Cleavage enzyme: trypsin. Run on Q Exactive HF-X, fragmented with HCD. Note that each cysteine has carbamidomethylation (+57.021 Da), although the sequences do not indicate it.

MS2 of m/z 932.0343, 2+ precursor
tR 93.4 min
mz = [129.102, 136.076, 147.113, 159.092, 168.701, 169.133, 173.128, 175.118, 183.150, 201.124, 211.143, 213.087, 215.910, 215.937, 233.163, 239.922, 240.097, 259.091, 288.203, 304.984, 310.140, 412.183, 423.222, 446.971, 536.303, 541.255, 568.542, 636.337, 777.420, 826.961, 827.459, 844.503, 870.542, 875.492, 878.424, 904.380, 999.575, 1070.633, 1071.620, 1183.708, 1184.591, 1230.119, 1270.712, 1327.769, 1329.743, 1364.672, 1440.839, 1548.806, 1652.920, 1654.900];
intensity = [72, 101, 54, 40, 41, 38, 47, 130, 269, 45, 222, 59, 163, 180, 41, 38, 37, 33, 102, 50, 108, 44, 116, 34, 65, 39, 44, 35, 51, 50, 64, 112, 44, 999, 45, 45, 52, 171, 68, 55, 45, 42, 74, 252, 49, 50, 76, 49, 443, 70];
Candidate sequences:
1) LPPDIGSLAELQVLELR	high
Precursor mass error: +1.5 ppm | Intensity explained: 67% | Precursor neutral mass: 1862.054 Da
Marked peaks:
* 875.492 = y16++
* 1652.920 = y15
* 183.150 = a2
* 1327.769 = y12
* 211.143 = b2
* 1070.633 = y9
* 175.118 = y1
* 423.222 = b4
* 310.140 = int PPD
* 288.203 = y2
* 1440.839 = y13
* 1270.712 = y11
* 536.303 = b5
* 827.459 = y15++ 13C
* 213.087 = int PD
* 1183.708 = y10
* 999.575 = y8
* 826.961 = y15++
* 173.128 = int SL-CO
* 201.124 = int SL
* 870.542 = y7